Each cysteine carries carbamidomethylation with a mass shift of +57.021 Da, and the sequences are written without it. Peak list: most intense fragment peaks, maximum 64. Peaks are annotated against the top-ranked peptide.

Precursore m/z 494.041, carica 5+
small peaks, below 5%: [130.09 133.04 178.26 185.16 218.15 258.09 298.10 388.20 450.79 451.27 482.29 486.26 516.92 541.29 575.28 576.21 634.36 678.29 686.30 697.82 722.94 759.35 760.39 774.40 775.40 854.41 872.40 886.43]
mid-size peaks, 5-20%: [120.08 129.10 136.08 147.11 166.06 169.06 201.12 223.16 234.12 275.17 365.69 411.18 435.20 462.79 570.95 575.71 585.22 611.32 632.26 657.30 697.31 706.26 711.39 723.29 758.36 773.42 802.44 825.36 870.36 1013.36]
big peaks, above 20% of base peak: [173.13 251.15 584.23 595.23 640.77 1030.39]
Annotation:
y1 +K: 147.11
y7: 802.44
y14 3+: 570.95
b2 +HI: 251.15
b6: 657.30
y1-H2O: 129.10
y1-NH3: 130.09
a2: 223.16
imm. Y: 136.08
Candidates:
* HIDGAYVYHNEHEVGEAIREK - fairly confident, 90%
Mods: none
Elemental formula: C108H160N32O35
Explained intensity: 15%
Cleavages seen: 5 of 20
From protein: Aldo-keto reductase family 1 member D1 (Akr1d1, Q8VCX1)
Protein positions: 50-70
Neutral mass: 2465.169 Da
Order not fixed by the main ion series: H1-I2, D3-Y6, Y8-V14, G15-E20
Looks chimeric with: SLLHCFQCCGAK, 3+, precursor 494.22. Ions: b2 201.12, y2 218.15, y3 275.17, y4 435.20, b4 451.27, y5 595.23, y6 723.29, b6 758.36, y7 870.36, b7 886.43, y8 1030.39

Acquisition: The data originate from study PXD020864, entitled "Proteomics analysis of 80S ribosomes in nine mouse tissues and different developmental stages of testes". Source species: Mus musculus. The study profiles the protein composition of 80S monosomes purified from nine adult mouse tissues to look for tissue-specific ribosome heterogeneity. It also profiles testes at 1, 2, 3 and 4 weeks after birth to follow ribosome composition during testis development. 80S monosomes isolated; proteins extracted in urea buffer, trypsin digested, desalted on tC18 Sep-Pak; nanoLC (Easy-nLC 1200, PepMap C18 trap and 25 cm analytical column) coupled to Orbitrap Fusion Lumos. Recorded for this sample: material: liver; time: adult; extract: 80S ribosome (monosome) proteins. The digest was prepared with trypsin. Instrument used: Orbitrap Fusion Lumos. Fragmentation used: HCD.